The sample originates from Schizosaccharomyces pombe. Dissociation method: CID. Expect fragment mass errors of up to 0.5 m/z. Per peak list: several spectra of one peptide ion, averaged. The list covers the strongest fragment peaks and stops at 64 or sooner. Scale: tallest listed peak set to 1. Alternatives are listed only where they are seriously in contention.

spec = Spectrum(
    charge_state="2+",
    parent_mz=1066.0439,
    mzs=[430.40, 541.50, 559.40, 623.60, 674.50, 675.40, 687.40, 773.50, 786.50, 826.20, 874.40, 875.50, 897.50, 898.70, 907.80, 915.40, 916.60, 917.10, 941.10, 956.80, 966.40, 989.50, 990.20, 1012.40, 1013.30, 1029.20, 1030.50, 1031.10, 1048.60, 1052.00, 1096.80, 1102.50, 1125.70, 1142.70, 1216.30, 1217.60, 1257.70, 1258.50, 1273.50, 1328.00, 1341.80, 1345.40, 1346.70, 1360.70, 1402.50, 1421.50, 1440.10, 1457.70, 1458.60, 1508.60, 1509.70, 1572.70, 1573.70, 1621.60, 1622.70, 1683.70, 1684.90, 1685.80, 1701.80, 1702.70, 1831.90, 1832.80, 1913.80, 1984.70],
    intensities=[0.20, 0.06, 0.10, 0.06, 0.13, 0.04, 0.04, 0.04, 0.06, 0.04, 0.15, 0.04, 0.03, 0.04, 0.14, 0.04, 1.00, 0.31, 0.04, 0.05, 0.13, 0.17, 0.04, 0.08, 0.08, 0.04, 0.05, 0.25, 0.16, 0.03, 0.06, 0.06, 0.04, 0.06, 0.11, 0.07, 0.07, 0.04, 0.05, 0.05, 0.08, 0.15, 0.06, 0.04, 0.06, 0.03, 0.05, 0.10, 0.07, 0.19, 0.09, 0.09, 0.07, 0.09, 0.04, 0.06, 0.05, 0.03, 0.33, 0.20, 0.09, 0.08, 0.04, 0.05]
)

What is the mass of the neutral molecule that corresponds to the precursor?
2130.073 Da, where the mass equals 2 times (m/z − 1.00728).

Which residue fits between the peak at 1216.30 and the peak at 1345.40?
gap=129.10; residue=glutamate (E); residue mass=129.04

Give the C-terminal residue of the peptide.
Lysine (K)

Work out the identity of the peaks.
{"y4": 430.40, "y5": 559.40, "b6": 623.60, "y6": 674.50, "y6 13C": 675.40, "b7": 786.50, "y8": 874.40, "y8 13C": 875.50, "b8-H2O": 897.50, "b8": 915.40, "y16++": 916.60, "y17++": 966.40, "y9": 989.50, "b9-NH3": 1012.40, "y10": 1102.50, "b10-NH3": 1125.70, "b10": 1142.70, "y11": 1216.30, "b11": 1257.70, "b11 13C": 1258.50, "y12": 1345.40, "b13": 1457.70, "b13 13C": 1458.60, "y13": 1508.60, "y13 13C": 1509.70, "b14": 1572.70, "b14 13C": 1573.70, "y14": 1621.60, "y14 13C": 1622.70, "b15-H2O": 1683.70, "b15": 1701.80, "b15 13C": 1702.70, "y16": 1831.90, "y16 13C": 1832.80}

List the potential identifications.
{"SLVPILYENLDSLDEPDAK": "99%"}